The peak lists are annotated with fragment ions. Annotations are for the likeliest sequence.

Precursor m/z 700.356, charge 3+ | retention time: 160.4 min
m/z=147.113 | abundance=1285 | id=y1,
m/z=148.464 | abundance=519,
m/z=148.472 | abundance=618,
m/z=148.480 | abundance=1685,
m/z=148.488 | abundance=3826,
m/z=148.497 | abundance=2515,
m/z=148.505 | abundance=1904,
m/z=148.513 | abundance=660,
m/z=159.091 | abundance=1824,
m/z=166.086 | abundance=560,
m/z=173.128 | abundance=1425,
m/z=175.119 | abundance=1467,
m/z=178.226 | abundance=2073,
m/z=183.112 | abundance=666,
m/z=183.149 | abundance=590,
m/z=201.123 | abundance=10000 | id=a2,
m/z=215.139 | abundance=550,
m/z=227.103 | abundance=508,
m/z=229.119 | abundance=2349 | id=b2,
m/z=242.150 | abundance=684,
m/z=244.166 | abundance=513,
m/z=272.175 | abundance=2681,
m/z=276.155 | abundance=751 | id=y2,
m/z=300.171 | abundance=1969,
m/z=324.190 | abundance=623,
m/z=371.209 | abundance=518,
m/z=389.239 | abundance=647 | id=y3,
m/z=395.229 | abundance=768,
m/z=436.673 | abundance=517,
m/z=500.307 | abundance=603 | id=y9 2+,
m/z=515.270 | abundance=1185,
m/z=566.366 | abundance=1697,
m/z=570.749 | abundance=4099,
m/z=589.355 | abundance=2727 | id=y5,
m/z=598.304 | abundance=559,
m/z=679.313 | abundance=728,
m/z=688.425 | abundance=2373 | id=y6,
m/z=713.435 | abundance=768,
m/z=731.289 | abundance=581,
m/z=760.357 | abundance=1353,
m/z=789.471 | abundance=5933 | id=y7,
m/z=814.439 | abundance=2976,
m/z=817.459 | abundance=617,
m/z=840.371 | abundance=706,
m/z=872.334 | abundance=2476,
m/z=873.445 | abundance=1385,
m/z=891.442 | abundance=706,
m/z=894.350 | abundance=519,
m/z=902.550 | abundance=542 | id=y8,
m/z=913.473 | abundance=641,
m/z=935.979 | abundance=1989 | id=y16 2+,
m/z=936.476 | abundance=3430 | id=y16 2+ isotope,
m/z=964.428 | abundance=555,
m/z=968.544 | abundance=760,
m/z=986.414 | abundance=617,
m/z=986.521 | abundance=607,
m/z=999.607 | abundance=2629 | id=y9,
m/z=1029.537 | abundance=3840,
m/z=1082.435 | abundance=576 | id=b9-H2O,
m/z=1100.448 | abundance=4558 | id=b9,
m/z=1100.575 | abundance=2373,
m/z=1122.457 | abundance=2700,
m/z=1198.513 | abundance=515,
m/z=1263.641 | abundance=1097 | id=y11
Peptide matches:
1. DITQQHLC[+45.9877]DPLTVSLIEK (prob. 0.99)
PTMs: methylthio (MMTS) blocking on C8
Explained intensity: 40%
Bond coverage: 10 of 17
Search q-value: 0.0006
Source protein: Germinal-center associated nuclear protein (Mcm3ap, Q9WUU9)
Protein positions: 726-743
Protein's organism: Mus musculus
Neutral mass: 2098.046 Da

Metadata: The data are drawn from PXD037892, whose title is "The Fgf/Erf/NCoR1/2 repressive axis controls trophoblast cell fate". Sample from Mus musculus. Conditions of this sample: strain: TSGFP trophoblast stem cell line; material: trophoblast stem cells; genotype: Tbl1x-3xFlag overexpression; treatment: PD0325901; dose: 3 µM; extract: anti-FLAG co-immunoprecipitation of nuclear extract, on-bead digest; method: Orbitrap Fusion Lumos. The protease used was trypsin. Fragment ions were generated by HCD.